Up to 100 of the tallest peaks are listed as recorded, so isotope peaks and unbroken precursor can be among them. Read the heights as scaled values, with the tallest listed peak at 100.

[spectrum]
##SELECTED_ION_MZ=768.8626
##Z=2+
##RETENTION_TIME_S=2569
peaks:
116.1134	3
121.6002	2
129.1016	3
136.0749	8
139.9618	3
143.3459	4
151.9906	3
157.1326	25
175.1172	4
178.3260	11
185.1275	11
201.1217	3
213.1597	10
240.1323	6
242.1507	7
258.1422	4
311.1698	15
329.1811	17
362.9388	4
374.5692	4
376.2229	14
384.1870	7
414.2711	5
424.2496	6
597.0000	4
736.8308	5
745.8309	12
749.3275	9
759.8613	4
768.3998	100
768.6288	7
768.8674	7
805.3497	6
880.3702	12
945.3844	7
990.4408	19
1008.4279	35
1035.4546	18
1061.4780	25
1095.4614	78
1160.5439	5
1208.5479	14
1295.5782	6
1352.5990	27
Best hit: AIGSISGAMNEETEK (99%)
Formula: C62H105N17O26S
Error: -2.0 ppm
Bond coverage: 7 of 14
Neutral mass: 1535.711 Da
Residues the ladder does not order: A1-I2, G7-A8, N10-K15
Annotation: 129.10 (y1-H2O) | 157.13 (a2) | 185.13 (b2) | 201.12 (int. SI) | 242.15 (b3) | 258.14 (y2-H2O) | 311.17 (b4-H2O) | 329.18 (b4) | 424.25 (b5-H2O) | 749.33 (y6) | 759.86 (parent-H2O++) | 768.87 (parent++) | 880.37 (y7) | 1008.43 (y9) | 1095.46 (y10) | 1208.55 (y11) | 1295.58 (y12) | 1352.60 (y13)

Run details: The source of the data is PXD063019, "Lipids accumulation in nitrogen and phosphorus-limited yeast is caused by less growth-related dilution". Species listed for the study: Yarrowia lipolytica and Rhodotorula toruloides. Sample details: strain: IFO0880; material: cells; method: label-free data-dependent acquisition, Orbitrap Fusion Lumos. The digestion used trypsin. Fragmentation: HCD.